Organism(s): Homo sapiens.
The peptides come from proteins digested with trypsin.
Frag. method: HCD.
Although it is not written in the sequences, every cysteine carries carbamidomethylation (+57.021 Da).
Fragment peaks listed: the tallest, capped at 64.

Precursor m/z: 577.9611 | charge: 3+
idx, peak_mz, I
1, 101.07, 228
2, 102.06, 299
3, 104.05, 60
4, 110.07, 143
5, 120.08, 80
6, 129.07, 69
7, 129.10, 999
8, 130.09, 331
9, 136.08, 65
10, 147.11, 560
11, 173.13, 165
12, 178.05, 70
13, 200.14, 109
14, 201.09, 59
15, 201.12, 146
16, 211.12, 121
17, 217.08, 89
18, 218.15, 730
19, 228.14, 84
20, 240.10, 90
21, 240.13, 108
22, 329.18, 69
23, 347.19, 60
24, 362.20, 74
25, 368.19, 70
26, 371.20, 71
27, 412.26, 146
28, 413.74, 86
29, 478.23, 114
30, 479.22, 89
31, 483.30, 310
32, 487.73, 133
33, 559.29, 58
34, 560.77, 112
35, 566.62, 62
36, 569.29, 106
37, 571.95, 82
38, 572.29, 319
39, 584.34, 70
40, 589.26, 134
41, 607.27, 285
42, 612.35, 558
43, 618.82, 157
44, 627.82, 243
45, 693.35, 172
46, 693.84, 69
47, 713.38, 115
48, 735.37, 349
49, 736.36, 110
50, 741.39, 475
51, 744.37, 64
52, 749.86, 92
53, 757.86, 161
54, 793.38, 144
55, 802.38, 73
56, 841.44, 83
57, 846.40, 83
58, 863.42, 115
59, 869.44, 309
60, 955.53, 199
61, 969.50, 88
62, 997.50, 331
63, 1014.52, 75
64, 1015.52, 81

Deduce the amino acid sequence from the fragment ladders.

The precursor at m/z 577.9611 with charge 3+ has a neutral mass of 1730.861 Da.

We read the y series from the C-terminus, starting from water plus a proton (19.018):
y1 147.11: +128.09 = K
y2 218.15: +71.04 = A
y3 347.19: +129.04 = E
y4 478.23: +131.04 = M
y5 607.27: +129.04 = E
y6 735.37: +128.10 = K
y7 863.42: +128.05 = Q
Interval from the last y ion to the full peptide (MH+): 868.45 = residues left unassigned

b series, reading in from the N-terminus, initial value a proton (1.007):
b2 228.14: +227.13 = maybe A + R, or L/I + N, or Q + V; order not shown
b4 412.26: +184.12 = maybe A + L/I; order not shown
b5 483.30: +71.04 = A
b6 612.35: +129.05 = E
b7 741.39: +129.04 = E
b8 869.44: +128.05 = Q
b9 997.50: +128.06 = Q

These singly charged ions give only part of the sequence: [227.13 Da][184.12 Da]AEEQQKEMEAK.

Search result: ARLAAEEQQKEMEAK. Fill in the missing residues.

- AR: calculated 227.138, observed 227.13
- LA: calculated 184.121, observed 184.12
Whole peptide: calculated 1730.862 Da, measured 1730.861.

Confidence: 99%
What each peak is: 101.07 = imm(Q), 102.06 = imm(E), 104.05 = imm(M), 129.10 = y1-H2O, 130.09 = y1-NH3, 147.11 = y1, 200.14 = y2-H2O, 201.09 = internal AE, 201.12 = y2-NH3, 211.12 = b2-NH3, 218.15 = y2, 228.14 = b2, 329.18 = y3-H2O, 347.19 = y3, 368.19 = y6++, 371.20 = b7++, 412.26 = b4, 478.23 = y4, 483.30 = b5, 487.73 = y8-NH3++, 560.77 = y9++, 571.95 = precursor-H2O+++, 572.29 = precursor-NH3+++, 589.26 = y5-H2O, 607.27 = y5, 612.35 = b6, 618.82 = b11-H2O++, 627.82 = b11++, 693.35 = b12++, 735.37 = y6, 741.39 = b7, 757.86 = b13++, 793.38 = b14++, 841.44 = a8, 846.40 = y7-NH3, 863.42 = y7, 869.44 = b8, 969.50 = a9, 997.50 = b9